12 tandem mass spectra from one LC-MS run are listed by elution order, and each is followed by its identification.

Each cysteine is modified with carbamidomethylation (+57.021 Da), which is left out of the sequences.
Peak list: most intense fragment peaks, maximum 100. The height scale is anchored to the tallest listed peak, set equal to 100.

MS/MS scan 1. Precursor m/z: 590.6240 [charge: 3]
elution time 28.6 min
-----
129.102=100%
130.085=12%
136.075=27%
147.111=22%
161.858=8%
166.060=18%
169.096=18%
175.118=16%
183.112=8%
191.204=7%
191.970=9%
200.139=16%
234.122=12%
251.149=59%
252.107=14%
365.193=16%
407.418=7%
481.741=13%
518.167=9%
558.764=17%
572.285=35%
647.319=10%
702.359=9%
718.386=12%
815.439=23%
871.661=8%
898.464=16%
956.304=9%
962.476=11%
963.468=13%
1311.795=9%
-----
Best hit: AKYNPAYPYHVTM(ox)AK
Reliability: probable, 90%
Fragment ions: {"y1-H2O": 129.10, "y1-NH3": 130.09, "imm Y": 136.08, "y1": 147.11, "b2-NH3": 183.11, "b2": 200.14, "y8++": 481.74, "y11++": 647.32, "y6": 702.36, "y8": 962.48}

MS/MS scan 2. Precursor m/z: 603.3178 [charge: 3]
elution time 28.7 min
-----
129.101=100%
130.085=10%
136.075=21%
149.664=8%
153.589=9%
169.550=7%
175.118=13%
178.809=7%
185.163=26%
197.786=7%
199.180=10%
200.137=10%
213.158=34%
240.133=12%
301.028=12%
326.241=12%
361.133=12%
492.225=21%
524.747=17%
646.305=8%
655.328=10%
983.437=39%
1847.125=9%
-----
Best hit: IVLIEKEPACGAHASGR
Reliability: probable, 90%
Fragment ions: {"y1": 175.12, "a2": 185.16, "b2": 213.16, "b3": 326.24, "y10++": 492.23, "y7": 655.33, "y10": 983.44}

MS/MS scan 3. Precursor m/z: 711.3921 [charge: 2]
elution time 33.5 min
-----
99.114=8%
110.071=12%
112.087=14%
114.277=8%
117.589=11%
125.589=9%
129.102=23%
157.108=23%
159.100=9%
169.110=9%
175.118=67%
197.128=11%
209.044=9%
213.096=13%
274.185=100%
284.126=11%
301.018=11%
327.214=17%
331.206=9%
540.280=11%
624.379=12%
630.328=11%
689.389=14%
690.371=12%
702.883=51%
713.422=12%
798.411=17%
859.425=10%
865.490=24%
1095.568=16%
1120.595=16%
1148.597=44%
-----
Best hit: RGLPVTPGSPGEVR
Reliability: probable, 90%
Fragment ions: {"imm R-NH3": 112.09, "y1-H2O": 157.11, "y1": 175.12, "internal PV": 197.13, "y2": 274.19, "b3": 327.21, "y5-NH3": 540.28, "b6": 624.38, "precursor-NH3++": 702.88, "y8": 798.41, "b9": 865.49, "y11": 1095.57, "b12": 1148.60}

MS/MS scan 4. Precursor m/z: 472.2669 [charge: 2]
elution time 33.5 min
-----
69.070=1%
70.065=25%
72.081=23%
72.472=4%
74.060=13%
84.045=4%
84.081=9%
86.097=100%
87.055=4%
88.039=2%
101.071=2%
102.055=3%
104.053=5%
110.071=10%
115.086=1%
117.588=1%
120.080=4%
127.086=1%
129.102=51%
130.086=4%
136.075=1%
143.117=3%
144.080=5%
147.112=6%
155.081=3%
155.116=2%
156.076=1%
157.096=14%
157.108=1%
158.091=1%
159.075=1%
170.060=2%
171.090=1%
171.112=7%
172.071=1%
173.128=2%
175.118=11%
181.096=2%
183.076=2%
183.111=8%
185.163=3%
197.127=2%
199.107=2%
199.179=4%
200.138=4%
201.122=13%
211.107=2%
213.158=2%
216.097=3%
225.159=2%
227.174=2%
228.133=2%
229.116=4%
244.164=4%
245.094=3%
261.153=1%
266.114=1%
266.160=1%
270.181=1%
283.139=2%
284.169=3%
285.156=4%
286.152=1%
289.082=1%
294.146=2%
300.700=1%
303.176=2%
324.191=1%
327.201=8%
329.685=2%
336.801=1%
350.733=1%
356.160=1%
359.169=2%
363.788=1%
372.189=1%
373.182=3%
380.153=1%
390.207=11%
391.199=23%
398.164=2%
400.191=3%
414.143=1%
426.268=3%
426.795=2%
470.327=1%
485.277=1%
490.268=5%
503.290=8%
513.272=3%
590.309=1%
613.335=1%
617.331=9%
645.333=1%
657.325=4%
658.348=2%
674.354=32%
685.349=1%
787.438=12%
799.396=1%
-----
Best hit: GVLGNLSQR
Reliability: secure, 99%
Fragment ions: {"imm V": 72.08, "imm Q-NH3": 84.05, "imm L/I": 86.10, "imm N": 87.06, "imm Q": 101.07, "a2": 129.10, "internal LG-CO": 143.12, "b2": 157.10, "y1-H2O": 157.11, "y1-NH3": 158.09, "internal LG": 171.11, "internal GN": 172.07, "internal LS-CO": 173.13, "y1": 175.12, "internal LS-H2O": 183.11, "internal VL-CO": 185.16, "internal NL-CO": 200.14, "internal LS": 201.12, "internal VL": 213.16, "internal SQ": 216.10, "internal NL": 228.13, "b3": 270.18, "internal LGN": 285.16, "y2-NH3": 286.15, "y2": 303.18, "b4": 327.20, "internal GNLS": 372.19, "y3-NH3": 373.18, "y3": 390.21, "y4-H2O": 485.28, "y4": 503.29, "y5": 617.33, "y6-NH3": 657.33, "y6": 674.35, "y7": 787.44}

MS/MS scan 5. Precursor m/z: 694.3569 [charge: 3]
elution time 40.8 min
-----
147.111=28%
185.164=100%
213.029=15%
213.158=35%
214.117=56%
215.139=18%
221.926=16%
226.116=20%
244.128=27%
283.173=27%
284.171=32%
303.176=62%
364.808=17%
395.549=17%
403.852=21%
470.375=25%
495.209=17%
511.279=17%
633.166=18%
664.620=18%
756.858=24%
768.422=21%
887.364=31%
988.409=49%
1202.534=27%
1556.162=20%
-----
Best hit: VLIDKPGGVTITDCEQAHK
Reliability: probable, 90%
Fragment ions: {"y1": 147.11, "a2": 185.16, "b2": 213.16, "internal GGV": 214.12, "internal TI": 215.14, "internal DK": 244.13, "internal KPG": 283.17, "y2": 284.17, "y14++": 756.86, "y7": 887.36, "y8": 988.41, "y10": 1202.53}

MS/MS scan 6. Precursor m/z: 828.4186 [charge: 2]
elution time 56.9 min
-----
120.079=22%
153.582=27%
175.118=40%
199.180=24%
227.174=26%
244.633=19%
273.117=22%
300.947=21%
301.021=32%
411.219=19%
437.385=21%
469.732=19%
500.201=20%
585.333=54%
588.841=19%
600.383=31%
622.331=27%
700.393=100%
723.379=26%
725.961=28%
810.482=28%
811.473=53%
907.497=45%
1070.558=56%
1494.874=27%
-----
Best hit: IANGTEYALTGGVYAR
Reliability: probable, 90%
Fragment ions: {"y1": 175.12, "internal NGT": 273.12, "y6": 622.33, "y7": 723.38, "y9": 907.50, "y10": 1070.56}

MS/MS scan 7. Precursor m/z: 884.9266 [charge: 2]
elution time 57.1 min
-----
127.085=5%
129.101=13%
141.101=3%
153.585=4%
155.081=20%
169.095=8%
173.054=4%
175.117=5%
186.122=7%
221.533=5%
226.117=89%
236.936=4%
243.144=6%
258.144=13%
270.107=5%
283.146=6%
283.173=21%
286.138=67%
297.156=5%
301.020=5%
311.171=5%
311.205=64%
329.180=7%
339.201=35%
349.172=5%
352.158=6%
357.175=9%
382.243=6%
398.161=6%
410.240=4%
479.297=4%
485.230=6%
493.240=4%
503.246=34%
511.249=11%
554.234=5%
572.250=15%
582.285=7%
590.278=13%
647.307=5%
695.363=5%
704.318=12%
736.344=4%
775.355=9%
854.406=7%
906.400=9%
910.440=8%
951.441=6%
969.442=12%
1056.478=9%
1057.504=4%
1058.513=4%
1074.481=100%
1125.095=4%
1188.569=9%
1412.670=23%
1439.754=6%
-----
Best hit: GDLAPGAIPAMAGGSPGKDS
Reliability: secure, 99%
Fragment ions: {"internal PG-CO": 127.09, "internal AP-CO": 141.10, "internal PG": 155.08, "internal AP": 169.10, "b2": 173.05, "internal GK": 186.12, "internal APG": 226.12, "a3": 258.14, "internal PGK": 283.17, "b3": 286.14, "internal APGA": 297.16, "a4": 329.18, "internal LAPG": 339.20, "y3": 349.17, "b4": 357.18, "y5-H2O": 485.23, "b6-H2O": 493.24, "y5": 503.25, "b6": 511.25, "b7": 582.29, "y6": 590.28, "y7": 647.31, "b8": 695.36, "y8": 704.32, "y9": 775.36, "y10": 906.40, "y12-H2O": 1056.48, "y12": 1074.48, "y16": 1412.67}

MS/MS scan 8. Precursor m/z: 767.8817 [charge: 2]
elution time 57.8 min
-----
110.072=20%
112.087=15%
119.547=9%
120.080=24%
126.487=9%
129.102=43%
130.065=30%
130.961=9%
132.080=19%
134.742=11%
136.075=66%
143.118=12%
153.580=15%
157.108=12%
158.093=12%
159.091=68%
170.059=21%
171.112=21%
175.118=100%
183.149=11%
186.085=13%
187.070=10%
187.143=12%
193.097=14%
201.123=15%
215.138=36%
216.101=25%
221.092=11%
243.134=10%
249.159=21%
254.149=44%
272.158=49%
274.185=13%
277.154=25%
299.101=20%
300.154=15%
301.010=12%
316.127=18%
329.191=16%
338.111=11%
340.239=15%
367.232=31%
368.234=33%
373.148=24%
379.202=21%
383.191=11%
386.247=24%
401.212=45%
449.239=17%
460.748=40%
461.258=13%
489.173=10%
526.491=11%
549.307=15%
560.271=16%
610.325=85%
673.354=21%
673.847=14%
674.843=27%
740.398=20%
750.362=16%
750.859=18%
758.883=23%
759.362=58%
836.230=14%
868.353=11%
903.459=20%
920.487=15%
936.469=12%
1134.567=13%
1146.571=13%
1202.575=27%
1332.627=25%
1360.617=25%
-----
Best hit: WEGLEYSLRPER
Reliability: secure, 99%
Fragment ions: {"imm R-NH3": 112.09, "imm Y": 136.08, "y1-H2O": 157.11, "y1-NH3": 158.09, "imm W": 159.09, "y1": 175.12, "internal EGL": 300.15, "b2": 316.13, "b3": 373.15, "y3": 401.21, "y7++": 460.75, "y10++": 610.33, "y11++": 674.84, "y6-NH3": 740.40, "precursor-H2O++": 758.88, "precursor-NH3++": 759.36, "y7-NH3": 903.46, "y7": 920.49}

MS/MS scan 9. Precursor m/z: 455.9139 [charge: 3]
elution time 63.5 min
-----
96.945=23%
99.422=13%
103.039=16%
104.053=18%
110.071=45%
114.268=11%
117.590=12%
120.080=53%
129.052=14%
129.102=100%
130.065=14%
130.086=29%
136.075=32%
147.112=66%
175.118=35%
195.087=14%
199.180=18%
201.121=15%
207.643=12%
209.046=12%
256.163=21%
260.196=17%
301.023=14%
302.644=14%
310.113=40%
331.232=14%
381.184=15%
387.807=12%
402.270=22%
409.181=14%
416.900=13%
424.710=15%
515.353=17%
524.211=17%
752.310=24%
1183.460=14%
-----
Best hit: VDGHVDEVLAALK
Reliability: secure, 99%
Fragment ions: {"imm H": 110.07, "y1-H2O": 129.10, "y1-NH3": 130.09, "y1": 147.11, "internal LAA": 256.16, "y2": 260.20, "internal DGH": 310.11, "y3": 331.23, "a4": 381.18, "y4": 402.27, "b4": 409.18, "y5": 515.35, "b7": 752.31}

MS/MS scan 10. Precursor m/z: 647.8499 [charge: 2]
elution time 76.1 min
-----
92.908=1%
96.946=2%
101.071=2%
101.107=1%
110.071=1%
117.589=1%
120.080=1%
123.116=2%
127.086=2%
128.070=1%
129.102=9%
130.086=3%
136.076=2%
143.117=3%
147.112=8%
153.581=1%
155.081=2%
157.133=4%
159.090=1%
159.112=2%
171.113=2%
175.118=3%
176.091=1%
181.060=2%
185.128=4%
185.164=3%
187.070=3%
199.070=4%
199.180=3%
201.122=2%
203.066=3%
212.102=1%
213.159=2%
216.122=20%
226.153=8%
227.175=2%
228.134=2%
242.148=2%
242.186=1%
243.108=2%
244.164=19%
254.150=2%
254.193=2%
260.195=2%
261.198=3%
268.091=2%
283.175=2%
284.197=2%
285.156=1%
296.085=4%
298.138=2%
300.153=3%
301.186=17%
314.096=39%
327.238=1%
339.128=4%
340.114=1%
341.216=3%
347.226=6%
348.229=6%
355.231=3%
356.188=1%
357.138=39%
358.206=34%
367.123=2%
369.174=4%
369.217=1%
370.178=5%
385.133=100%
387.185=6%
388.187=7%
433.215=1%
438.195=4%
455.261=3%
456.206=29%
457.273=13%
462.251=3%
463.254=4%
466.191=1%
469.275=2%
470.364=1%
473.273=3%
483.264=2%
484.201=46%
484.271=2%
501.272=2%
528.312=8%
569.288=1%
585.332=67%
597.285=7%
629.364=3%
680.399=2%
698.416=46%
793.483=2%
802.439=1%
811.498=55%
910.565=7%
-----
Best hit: (pyro)-QSDAVLLGAVGGPK
Reliability: secure, 99%
Fragment ions: {"imm Q": 101.07, "imm K": 101.11, "internal GP-CO": 127.09, "y1-H2O": 129.10, "y1-NH3": 130.09, "internal AV-CO": 143.12, "y1": 147.11, "internal GP": 155.08, "internal AV": 171.11, "b2-H2O": 181.06, "internal VL-CO": 185.16, "internal DA": 187.07, "b2": 199.07, "internal LL-CO": 199.18, "internal SD": 203.07, "internal GGP": 212.10, "internal VL": 213.16, "y2-H2O": 226.15, "internal LL": 227.18, "internal GAV": 228.13, "internal LGA": 242.15, "y2": 244.16, "y3-H2O": 283.18, "internal AVL": 284.20, "internal GAVG": 285.16, "b3-H2O": 296.09, "y3": 301.19, "b3": 314.10, "internal LGAV": 341.22, "internal LLGA": 355.23, "a4": 357.14, "y4": 358.21, "b4-H2O": 367.12, "b4": 385.13, "a5": 456.21, "y5": 457.27, "b5-H2O": 466.19, "b5": 484.20, "y6": 528.31, "a6": 569.29, "y7": 585.33, "b6": 597.29, "y8": 698.42, "y9": 811.50, "y10": 910.57}

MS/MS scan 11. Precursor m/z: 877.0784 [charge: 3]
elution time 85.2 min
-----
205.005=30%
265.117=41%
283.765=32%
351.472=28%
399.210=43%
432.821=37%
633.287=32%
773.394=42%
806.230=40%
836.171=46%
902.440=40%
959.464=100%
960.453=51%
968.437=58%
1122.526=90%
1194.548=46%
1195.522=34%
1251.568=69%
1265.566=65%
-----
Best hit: YENYRIEPEAIEYGENFISHR
Reliability: probable, 90%
Fragment ions: {"a2": 265.12, "y3": 399.21, "b10++": 633.29, "y6": 773.39, "y7": 902.44, "y8": 959.46, "b7": 968.44, "y9": 1122.53, "b9": 1194.55, "y10": 1251.57, "b10": 1265.57}

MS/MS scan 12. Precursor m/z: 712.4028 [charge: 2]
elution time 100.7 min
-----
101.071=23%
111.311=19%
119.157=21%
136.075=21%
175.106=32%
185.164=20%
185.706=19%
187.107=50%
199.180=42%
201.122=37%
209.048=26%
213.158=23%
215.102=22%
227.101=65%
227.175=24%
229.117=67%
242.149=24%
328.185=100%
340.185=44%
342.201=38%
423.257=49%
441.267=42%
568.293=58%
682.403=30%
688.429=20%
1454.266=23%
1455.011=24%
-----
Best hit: EVVLLQPELIDVG
Reliability: probable, 90%
Fragment ions: {"imm Q": 101.07, "y2": 175.11, "a2": 201.12, "b2": 229.12, "b3": 328.19, "internal PEL": 340.19, "internal LID": 342.20, "b4-H2O": 423.26, "b4": 441.27, "internal PELID": 568.29, "b6": 682.40}

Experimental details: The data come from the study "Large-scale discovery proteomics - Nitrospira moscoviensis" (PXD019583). The origin of the sample is Nitrospira moscoviensis. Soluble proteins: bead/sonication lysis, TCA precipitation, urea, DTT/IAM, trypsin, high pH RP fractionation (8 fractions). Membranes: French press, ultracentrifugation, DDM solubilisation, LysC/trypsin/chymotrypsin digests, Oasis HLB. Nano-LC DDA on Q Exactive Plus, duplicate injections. Sample conditions: run type: fraction series; strain: M-1; genome: NZ_CP011801.1; material: cells; medium: NOB mineral salts medium with nitrite; setting: membrane bioreactor, steady state; extract: soluble protein fraction, high pH reversed-phase fractionated; fraction: high pH fraction 4. Digestion: trypsin.